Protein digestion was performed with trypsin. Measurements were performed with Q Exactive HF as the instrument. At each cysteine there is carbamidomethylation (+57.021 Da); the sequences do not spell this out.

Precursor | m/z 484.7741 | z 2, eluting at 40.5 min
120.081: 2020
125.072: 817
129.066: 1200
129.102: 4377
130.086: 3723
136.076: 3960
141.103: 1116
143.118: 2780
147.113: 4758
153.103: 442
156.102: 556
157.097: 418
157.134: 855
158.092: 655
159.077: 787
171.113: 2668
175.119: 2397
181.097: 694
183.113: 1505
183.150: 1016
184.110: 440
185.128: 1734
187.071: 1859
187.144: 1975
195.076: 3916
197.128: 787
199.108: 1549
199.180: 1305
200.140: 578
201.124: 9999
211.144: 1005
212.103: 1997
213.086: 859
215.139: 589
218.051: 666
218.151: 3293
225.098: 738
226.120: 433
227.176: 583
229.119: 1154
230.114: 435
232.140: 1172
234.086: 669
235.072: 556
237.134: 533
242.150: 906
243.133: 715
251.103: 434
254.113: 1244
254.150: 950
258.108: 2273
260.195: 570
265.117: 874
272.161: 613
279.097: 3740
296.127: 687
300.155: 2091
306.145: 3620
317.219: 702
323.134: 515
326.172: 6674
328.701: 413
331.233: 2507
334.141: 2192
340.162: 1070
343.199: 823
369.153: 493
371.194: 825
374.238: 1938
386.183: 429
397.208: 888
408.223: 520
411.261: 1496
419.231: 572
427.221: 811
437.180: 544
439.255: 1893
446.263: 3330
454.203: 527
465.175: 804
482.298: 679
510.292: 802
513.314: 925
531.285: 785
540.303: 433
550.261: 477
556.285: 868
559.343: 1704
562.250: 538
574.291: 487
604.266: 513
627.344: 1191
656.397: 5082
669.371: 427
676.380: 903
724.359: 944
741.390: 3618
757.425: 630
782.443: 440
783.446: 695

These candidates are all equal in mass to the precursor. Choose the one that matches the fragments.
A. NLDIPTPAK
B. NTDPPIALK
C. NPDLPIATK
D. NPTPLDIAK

Answer: D
Number of matched b and y ions: 2 for A, 3 for B, 2 for C and 8 for D.

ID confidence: confident
Interpreted peaks:
- y1+, 147.113
- y2+, 218.151
- y3+, 331.233
- y4+, 446.263
- y5+, 559.343
- y6+, 656.397
- y6++, 328.701
- b2+, 212.103
- y1-H2O+, 129.102
- y1-NH3+, 130.086
- y2-H2O+, 200.140
- y2-NH3+, 201.124
- b2-NH3+, 195.076
- b3-NH3+, 296.127
- a2+, 184.110
- internal DIA, 300.155
- internal PLD, 326.172
- internal TPLD, 427.221
- internal PLDI, 439.255
- internal PLDIA, 510.292